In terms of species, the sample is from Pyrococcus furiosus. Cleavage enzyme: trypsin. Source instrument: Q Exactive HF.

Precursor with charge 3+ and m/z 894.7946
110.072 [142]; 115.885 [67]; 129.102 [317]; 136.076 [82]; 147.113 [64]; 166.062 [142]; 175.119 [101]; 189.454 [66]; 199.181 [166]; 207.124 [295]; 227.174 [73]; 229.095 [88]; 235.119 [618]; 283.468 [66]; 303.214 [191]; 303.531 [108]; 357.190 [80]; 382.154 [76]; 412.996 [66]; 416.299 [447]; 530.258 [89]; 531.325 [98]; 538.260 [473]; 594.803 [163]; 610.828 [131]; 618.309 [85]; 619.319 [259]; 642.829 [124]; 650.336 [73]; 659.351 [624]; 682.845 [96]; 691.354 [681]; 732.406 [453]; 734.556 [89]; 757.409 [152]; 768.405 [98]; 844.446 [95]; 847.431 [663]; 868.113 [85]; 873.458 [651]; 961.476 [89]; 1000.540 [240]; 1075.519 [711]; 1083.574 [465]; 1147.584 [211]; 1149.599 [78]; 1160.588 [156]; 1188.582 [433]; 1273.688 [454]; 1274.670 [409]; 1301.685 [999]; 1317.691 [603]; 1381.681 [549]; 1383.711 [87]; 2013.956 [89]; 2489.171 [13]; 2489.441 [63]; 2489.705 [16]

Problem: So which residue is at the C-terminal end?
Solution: K = lysine.

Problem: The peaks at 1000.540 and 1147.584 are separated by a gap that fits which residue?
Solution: They sit 147.044 apart, and that matches methionine (M) with oxidation (residue mass 147.035).

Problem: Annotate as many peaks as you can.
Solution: 147.113 [y1 +K]; 416.299 [y3 +RI]; 531.325 [y4 +D]; 757.409 [y6 +PE]; 844.446 [y7 +S]; 1000.540 [y9 +GV]; 1147.584 [y10 +M[Oxidation]]; 642.829 [y11^2 +H]; 1381.681 [y12 +P]; 691.354 [y12^2]; 357.190 [b3 +RAE]; 619.319 [b5 +YV]; 732.406 [b6 +I]; 847.431 [b7 +D]; 961.476 [b8 +N]; 1075.519 [b9 +N]; 538.260 [b9^2]; 1188.582 [b10 +L]; 594.803 [b10^2]; 1301.685 [b11 +L]; 768.405 [b13^2 +PH]; 129.102 [y1-H2O]; 1083.574 [y10-CH4SO]; 1317.691 [y12-CH4SO]; 659.351 [y12-CH4SO^2]; 682.845 [y12-NH3^2]; 1273.688 [a11]; 873.458 [precursor-CH4SO^3]; 199.181 [LL-CO internal]; 207.124 [PH-CO internal]; 227.174 [LL internal]; 229.095 [NN internal]; 235.119 [PH internal]; 382.154 [PHM[Oxidation] internal]; 110.072 [imm H]; 136.076 [imm Y]

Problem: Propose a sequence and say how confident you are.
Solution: RAEYVIDNNLLPHM[Oxidation]GVSPEDRIK
Probability correct: 0.99

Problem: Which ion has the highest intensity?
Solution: m/z 1301.685 is identified as b11, representing the first 11 residues (RAEYVIDNNLL), charge 1+.

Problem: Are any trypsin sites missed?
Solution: 2 altogether: after R1 and R21.

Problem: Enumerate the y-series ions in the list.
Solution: y1, y3, y4, y6, y7, y9, y10, y11 and y12.